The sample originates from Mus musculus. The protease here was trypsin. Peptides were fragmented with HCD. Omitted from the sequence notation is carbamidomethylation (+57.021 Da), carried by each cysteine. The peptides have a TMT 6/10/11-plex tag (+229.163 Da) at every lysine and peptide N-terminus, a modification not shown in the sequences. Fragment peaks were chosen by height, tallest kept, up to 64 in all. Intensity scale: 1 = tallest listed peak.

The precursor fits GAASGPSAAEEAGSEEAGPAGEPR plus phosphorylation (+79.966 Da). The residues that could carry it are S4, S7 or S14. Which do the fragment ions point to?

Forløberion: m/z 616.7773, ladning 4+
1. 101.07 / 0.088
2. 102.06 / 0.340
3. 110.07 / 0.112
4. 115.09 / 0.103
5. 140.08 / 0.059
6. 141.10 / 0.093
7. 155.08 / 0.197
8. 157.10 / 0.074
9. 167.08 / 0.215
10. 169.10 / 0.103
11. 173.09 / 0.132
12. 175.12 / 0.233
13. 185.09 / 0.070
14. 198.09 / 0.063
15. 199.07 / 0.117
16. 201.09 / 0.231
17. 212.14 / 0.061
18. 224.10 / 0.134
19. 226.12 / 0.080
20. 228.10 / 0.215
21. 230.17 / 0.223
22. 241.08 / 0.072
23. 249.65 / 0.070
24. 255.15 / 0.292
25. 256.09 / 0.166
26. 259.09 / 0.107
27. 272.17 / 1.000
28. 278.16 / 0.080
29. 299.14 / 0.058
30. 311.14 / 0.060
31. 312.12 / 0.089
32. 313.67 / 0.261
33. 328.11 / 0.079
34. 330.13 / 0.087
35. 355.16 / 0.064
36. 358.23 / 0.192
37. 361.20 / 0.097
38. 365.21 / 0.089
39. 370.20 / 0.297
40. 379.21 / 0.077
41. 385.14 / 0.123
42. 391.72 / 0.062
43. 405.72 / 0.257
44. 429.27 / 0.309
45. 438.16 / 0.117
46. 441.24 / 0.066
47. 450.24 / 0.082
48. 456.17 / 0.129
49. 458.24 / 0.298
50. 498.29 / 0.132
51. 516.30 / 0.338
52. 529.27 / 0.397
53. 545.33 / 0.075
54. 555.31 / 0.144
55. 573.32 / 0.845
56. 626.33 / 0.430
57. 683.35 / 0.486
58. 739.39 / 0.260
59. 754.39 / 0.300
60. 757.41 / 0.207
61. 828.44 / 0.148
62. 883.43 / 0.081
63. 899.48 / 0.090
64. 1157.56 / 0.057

The modification lies on S14, hence GAASGPSAAEEAGS(ph)EEAGPAGEPR. On the basis of b7 at 757.41, b8 at 828.44 and b9 at 899.48, the site that fits is S14, not S7. Take b4 at 516.30, b5 at 573.32 and b7 at 757.41: this evidence fits S14 and not S4.

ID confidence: firm, 99%
Identified fragments: 102.06 [immonium E] | 141.10 [int PA-CO] | 155.08 [int GP] | 157.10 [int PS-CO] | 167.08 [int PS-H2O] | 169.10 [int PA] | 173.09 [int AE-CO] | 175.12 [y1] | 185.09 [int PS] | 201.09 [int AE] | 226.12 [int AGP] | 230.17 [whole tag] | 241.08 [int EE-H2O] | 255.15 [y2-NH3] | 259.09 [int EE] | 272.17 [y2] | 312.12 [int AEE-H2O] | 313.67 [y6²⁺] | 330.13 [int AEE] | 355.16 [int EAGP] | 358.23 [b2] | 429.27 [b3] | 458.24 [y4] | 498.29 [b4-H2O] | 516.30 [b4] | 529.27 [y5] | 545.33 [a5] | 555.31 [b5-H2O] | 573.32 [b5] | 626.33 [y6] | 683.35 [y7] | 739.39 [b7-H2O] | 754.39 [y8] | 757.41 [b7] | 828.44 [b8] | 883.43 [y9] | 899.48 [b9] | 1157.56 [b11]